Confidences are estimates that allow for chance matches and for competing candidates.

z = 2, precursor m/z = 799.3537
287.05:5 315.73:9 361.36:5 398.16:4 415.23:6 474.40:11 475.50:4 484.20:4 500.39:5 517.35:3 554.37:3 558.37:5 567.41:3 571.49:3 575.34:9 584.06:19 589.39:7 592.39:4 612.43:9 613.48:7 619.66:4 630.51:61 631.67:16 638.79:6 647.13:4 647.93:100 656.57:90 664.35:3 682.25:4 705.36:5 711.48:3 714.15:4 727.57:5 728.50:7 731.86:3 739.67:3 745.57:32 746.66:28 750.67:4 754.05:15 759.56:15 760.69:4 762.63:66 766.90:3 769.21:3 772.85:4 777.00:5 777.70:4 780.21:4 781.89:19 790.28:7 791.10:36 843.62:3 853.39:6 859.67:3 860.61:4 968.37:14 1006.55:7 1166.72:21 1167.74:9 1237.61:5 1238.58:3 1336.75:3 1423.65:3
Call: [Carbamidomethyl]-NDQC[Carbamidomethyl]YDDIRVSR
P(correct): 0.80
Close rivals: other [0.20]
Peak annotations:
287.05 5 b2
315.73 9 unknown
361.36 5 y3
398.16 4 b3-17
415.23 6 b3
474.40 11 unknown
475.50 4 unknown
484.20 4 unknown
500.39 5 y4-17
517.35 3 y4
554.37 3 unknown
558.37 5 b4-17
567.41 3 unknown
571.49 3 unknown
575.34 9 b4
584.06 19 unknown
589.39 7 unknown
592.39 4 y9(2+)
612.43 9 y5-18
613.48 7 unknown
619.66 4 unknown
630.51 61 y5
631.67 16 y5 isotope
638.79 6 unknown
647.13 4 unknown
647.93 100 unknown
656.57 90 y10(2+)
664.35 3 unknown
682.25 4 unknown
705.36 5 unknown
711.48 3 unknown
714.15 4 unknown
727.57 5 y6-18
728.50 7 y6-17
731.86 3 unknown
739.67 3 unknown
745.57 32 y6
746.66 28 unknown
750.67 4 unknown
754.05 15 unknown
759.56 15 unknown
760.69 4 unknown
762.63 66 unknown
766.90 3 unknown
769.21 3 unknown
772.85 4 unknown
777.00 5 unknown
777.70 4 unknown
780.21 4 unknown
781.89 19 unknown
790.28 7 unknown
791.10 36 unknown
843.62 3 y7-17
853.39 6 b6
859.67 3 unknown
860.61 4 y7
968.37 14 b7
1006.55 7 y8-17
1166.72 21 unknown
1167.74 9 unknown
1237.61 5 b9
1238.58 3 b9 isotope
1336.75 3 b10
1423.65 3 b11

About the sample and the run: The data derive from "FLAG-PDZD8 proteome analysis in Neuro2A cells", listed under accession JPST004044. Origin (species): Mus musculus. The digestion used trypsin. The experiment used LTQ Orbitrap as its mass spectrometer. Fragment tolerance: 0.5 m/z.